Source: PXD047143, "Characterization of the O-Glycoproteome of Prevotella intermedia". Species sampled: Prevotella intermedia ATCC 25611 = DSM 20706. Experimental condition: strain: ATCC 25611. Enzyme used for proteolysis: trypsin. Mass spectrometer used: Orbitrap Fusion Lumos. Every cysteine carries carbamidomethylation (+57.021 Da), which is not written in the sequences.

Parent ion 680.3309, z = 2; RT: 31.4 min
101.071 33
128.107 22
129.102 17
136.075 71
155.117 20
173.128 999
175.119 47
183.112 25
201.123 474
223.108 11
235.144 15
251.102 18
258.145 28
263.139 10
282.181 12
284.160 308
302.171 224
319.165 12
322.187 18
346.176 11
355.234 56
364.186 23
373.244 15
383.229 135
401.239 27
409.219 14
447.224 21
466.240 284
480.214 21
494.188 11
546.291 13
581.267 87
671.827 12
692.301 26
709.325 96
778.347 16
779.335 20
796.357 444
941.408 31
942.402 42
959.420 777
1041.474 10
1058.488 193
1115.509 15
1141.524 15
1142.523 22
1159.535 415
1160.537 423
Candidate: TVTVYSQDGSFR (0.99)
Mods: none
Elemental formula: C59H90N16O21
Calculated mass: 1358.6466 Da
Precursor error: +0.4 ppm
Cleavages seen: 10 of 11
Marked peaks: Imm-Q 101.071 | Imm-Y 136.075 | a2+ 173.128 | y1+ 175.119 | b2-H2O+ 183.112 | b2+ 201.123 | YS-CO internal 223.108 | VY-CO internal 235.144 | YS internal 251.102 | VY internal 263.139 | b3-H2O+ 284.160 | b3+ 302.171 | y2+ 322.187 | TVY-H2O internal 346.176 | TVY internal 364.186 | a4+ 373.244 | b4-H2O+ 383.229 | b4+ 401.239 | y3+ 409.219 | y4+ 466.240 | y8++ 480.214 | YSQD internal 494.188 | b5-H2O+ 546.291 | y5+ 581.267 | y6-NH3+ 692.301 | y6+ 709.325 | y7-H2O+ 778.347 | y7-NH3+ 779.335 | y7+ 796.357 | y8-H2O+ 941.408 | y8-NH3+ 942.402 | y8+ 959.420 | y9+ 1058.488 | y10-H2O+ 1141.524 | y10+ 1159.535 | y10+ iso1 1160.537